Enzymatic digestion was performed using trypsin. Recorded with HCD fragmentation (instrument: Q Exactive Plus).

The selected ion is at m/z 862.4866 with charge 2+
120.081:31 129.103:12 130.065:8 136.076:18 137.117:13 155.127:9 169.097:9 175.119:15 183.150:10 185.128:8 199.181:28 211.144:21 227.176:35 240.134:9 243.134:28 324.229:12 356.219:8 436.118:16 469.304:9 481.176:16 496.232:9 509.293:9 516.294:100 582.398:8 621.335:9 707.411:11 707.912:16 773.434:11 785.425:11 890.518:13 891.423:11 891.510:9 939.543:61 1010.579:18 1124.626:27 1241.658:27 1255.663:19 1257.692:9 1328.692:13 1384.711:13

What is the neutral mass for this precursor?
The calculation (m/z − 1.00728) × 2 returns 1722.959 Da.

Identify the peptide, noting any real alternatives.
1. ILLEMNAPVNIPPFR | high

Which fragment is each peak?
y1 = 175.119, y4 = 516.294, y8 = 939.543, y9 = 1010.579, y10 = 1124.626, y11 = 1255.663, y12 = 1384.711, b2 = 227.176, b4 = 469.304, b7 = 785.425, a2 = 199.181, internal AP = 169.097, internal IP-28 = 183.150, internal IP = 211.144, internal LE = 243.134, internal LLE = 356.219, immonium F = 120.081